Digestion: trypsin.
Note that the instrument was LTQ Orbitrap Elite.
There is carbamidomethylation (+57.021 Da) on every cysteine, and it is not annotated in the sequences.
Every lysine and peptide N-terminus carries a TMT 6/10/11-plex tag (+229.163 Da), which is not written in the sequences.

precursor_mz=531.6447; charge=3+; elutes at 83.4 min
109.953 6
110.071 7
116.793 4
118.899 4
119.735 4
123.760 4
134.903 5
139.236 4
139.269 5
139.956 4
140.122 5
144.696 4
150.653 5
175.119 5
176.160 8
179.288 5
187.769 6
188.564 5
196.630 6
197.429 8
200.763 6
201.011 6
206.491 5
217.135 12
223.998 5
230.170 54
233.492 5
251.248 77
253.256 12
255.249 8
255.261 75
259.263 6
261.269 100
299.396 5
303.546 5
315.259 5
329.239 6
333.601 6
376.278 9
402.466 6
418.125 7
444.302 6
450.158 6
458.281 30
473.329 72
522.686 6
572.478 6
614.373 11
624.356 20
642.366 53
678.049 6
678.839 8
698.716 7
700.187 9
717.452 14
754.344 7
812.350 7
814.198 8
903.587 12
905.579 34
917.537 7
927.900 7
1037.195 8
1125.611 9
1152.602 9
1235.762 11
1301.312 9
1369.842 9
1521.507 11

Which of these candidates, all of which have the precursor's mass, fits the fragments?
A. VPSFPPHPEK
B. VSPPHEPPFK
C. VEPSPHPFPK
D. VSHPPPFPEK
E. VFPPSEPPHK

The answer is VEPSPHPFPK, option C. Matched b and y ion counts: 2 for A, 3 for B, 6 for C, 2 for D and 2 for E.

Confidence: confident, 99%
Annotation: 110.071 = Imm-H, 230.170 = cleaved tag, 329.239 = b1, 376.278 = y1, 458.281 = b2, 473.329 = y2, 614.373 = a4, 624.356 = b4-H2O, 642.366 = b4, 717.452 = y4